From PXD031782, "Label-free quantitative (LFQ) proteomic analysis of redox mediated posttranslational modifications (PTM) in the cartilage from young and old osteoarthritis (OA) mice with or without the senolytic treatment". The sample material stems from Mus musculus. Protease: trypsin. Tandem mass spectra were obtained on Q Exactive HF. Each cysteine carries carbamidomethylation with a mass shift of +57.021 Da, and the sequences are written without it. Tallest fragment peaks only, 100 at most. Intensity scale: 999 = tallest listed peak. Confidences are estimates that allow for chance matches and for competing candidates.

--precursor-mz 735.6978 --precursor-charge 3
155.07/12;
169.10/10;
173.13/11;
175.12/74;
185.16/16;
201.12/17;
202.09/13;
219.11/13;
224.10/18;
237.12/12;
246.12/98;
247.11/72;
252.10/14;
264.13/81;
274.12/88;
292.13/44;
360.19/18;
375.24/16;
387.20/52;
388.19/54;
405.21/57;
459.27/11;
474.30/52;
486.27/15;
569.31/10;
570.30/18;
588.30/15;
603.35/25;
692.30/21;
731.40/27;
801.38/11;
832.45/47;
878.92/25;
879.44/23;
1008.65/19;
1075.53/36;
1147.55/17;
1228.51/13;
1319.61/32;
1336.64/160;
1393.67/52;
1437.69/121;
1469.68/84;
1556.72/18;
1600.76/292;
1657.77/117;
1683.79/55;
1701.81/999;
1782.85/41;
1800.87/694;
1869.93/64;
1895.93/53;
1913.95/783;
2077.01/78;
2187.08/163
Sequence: QYLVTYTPAAGGETQEVTVR plus a sodium ion in place of a proton (+21.982 Da), site not determined
Confidence in the match: fairly high
Measured neutral mass: 2204.072 Da
Peak annotations:
int PA 169.10
int VT-CO 173.13
y1 175.12
int VT 201.12
a2 264.13
b2-H2O 274.12
b2 292.13
y3 375.24
b3-H2O 387.20
b3-NH3 388.19
b3 405.21
y4 474.30
b4-H2O 486.27
b5-NH3 588.30
y5 603.35
y6 731.40
y7 832.45
y13-NH3 1319.61
y13 1336.64
y14 1437.69
y15 1600.76
y16-H2O 1683.79
y16 1701.81
y17-H2O 1782.85
y17 1800.87
y18-H2O 1895.93
y18 1913.95
y19 2077.01